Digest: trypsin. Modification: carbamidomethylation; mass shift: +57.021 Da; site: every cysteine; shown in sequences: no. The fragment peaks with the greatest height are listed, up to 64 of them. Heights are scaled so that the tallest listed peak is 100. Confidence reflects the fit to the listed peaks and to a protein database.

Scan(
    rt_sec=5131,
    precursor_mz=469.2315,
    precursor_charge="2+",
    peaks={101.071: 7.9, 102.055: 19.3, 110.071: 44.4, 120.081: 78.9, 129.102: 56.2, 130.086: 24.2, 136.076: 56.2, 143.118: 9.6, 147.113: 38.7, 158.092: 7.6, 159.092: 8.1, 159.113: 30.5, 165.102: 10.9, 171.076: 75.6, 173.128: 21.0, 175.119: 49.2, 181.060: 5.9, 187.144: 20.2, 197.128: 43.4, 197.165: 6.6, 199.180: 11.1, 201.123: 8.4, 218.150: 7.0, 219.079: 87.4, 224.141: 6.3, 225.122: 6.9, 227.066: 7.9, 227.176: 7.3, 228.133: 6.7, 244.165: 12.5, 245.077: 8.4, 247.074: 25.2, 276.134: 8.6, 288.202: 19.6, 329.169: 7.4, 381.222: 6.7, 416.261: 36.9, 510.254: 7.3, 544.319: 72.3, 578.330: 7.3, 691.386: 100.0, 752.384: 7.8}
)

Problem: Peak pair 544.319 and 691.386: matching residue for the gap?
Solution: The gap is 147.067, which matches phenylalanine (F), residue mass 147.068.

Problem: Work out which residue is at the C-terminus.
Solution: Residue: arginine (R).

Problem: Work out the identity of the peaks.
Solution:
ion	m/z
y5	691.386
a2	219.079
Imm-F	120.081
y4	544.319
y1	175.119
y3	416.261
b2	247.074
y2	288.202
int. FQ	276.134
Imm-Q	101.071
y1-17	158.092

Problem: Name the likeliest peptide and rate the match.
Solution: DMFQQLR (prob. 95%)

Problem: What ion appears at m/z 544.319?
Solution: m/z 544.319: y4, the last 4 residues (QQLR), charge 1+.

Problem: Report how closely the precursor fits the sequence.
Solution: Theory gives m/z 469.2316; the error is then -0.3 ppm.